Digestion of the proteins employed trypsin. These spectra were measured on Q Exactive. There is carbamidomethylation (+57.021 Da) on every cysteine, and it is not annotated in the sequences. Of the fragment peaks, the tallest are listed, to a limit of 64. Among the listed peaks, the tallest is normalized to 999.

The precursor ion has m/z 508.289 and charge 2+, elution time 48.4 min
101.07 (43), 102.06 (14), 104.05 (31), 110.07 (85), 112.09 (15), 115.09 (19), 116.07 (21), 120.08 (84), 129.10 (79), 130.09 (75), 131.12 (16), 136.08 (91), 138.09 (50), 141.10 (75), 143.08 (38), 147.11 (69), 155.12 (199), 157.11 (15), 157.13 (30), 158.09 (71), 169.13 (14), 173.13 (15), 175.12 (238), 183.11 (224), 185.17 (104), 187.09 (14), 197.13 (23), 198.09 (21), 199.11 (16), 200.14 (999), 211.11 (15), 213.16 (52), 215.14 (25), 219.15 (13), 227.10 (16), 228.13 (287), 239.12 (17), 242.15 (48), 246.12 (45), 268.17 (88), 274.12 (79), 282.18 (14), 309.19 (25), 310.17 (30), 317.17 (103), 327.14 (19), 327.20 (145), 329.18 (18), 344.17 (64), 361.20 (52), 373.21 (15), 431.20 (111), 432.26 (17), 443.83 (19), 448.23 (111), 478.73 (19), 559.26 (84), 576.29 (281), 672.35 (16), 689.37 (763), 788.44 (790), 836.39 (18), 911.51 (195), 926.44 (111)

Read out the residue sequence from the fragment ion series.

A precursor at m/z 508.289 with charge 2+ means a neutral mass of 1014.563 Da.

Series: y; read from: C-terminus; start: water plus a proton (19.018):
y1 175.12: +156.10 = R
y2 361.20: +186.08 = W
y3 448.23: +87.03 = S
y4 576.29: +128.06 = Q
y5 689.37: +113.08 = L/I
y6 788.44: +99.07 = V
Interval from the last y ion to the full peptide (MH+): 227.13 = a gap consistent with A + R, or L/I + N, or Q + V

Stepping through the b ions from the N-terminus, beginning from a proton (1.007):
b2 228.13: +227.12 = a gap consistent with A + R, or L/I + N, or Q + V
b3 327.20: +99.07 = V

Result: [227.12 Da]VLQSWR, incomplete where a mass is shown. L is written for L/I.

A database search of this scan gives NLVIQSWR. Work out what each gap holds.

The gap of 227.12 is NL, calculated 227.127.
Whole peptide: calculated 1014.561 Da, measured 1014.563.

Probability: 99%
Peak annotations: 175.12 (y1), 361.20 (y2), 448.23 (y3), 576.29 (y4), 689.37 (y5), 788.44 (y6), 228.13 (b2), 327.20 (b3), 157.11 (y1-H2O), 158.09 (y1-NH3), 344.17 (y2-NH3), 431.20 (y3-NH3), 559.26 (y4-NH3), 211.11 (b2-NH3), 309.19 (b3-H2O), 310.17 (b3-NH3), 200.14 (a2), 185.17 (internal LV-CO), 213.16 (internal LV), 242.15 (internal IQ), 246.12 (internal SW-CO), 274.12 (internal SW), 329.18 (internal IQS), 101.07 (imm(Q)), 112.09 (imm(R-NH3))